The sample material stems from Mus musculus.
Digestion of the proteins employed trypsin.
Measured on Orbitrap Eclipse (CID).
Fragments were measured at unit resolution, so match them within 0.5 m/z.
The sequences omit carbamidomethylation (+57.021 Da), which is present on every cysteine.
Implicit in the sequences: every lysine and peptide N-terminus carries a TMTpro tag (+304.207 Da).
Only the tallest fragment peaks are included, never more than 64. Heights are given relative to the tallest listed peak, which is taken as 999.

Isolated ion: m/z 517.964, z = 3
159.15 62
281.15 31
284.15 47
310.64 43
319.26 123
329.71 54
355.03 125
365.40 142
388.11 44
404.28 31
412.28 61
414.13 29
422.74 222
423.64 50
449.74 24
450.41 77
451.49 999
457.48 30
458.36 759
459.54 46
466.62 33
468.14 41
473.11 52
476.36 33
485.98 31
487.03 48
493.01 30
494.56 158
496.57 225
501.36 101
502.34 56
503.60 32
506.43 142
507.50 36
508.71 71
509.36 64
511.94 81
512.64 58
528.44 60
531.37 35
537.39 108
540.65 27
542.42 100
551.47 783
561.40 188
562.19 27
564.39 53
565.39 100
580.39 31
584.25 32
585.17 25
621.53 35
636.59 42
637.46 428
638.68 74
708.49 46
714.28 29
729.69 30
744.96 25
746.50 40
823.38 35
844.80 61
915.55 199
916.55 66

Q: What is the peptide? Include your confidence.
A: GAQPADAWK
Confidence in the match: 99%

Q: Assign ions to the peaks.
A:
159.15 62 W immonium
281.15 31 unassigned
284.15 47 unassigned
310.64 43 unassigned
319.26 123 y2^2+
329.71 54 b4^2+
355.03 125 y3^2+
365.40 142 b5^2+
388.11 44 unassigned
404.28 31 unassigned
412.28 61 y4^2+
414.13 29 unassigned
422.74 222 b6^2+
423.64 50 unassigned
449.74 24 unassigned
450.41 77 unassigned
451.49 999 y1
457.48 30 unassigned
458.36 759 b7^2+
459.54 46 unassigned
466.62 33 unassigned
468.14 41 unassigned
473.11 52 unassigned
476.36 33 unassigned
485.98 31 unassigned
487.03 48 unassigned
493.01 30 unassigned
494.56 158 unassigned
496.57 225 y6^2+
501.36 101 unassigned
502.34 56 unassigned
503.60 32 unassigned
506.43 142 unassigned
507.50 36 unassigned
508.71 71 unassigned
509.36 64 unassigned
511.94 81 prec-H2O^3+
512.64 58 unassigned
528.44 60 unassigned
531.37 35 unassigned
537.39 108 unassigned
540.65 27 unassigned
542.42 100 b8-H2O^2+
551.47 783 b8^2+
561.40 188 b3
562.19 27 unassigned
564.39 53 unassigned
565.39 100 unassigned
580.39 31 unassigned
584.25 32 unassigned
585.17 25 unassigned
621.53 35 unassigned
636.59 42 unassigned
637.46 428 y2
638.68 74 unassigned
708.49 46 y3
714.28 29 unassigned
729.69 30 unassigned
744.96 25 unassigned
746.50 40 unassigned
823.38 35 unassigned
844.80 61 unassigned
915.55 199 b7
916.55 66 b7 M+1

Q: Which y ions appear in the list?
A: y1, y2, y3, y4 and y6.

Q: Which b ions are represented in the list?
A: b3, b4, b5, b6, b7 and b8.

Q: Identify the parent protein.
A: GTP cyclohydrolase 1 (Gch1, Q05915), residues 37 to 45.

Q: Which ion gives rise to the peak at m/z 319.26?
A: Ion: y2^2+. m/z: 319.26. Corresponds to the last 2 residues (WK), charge 2+.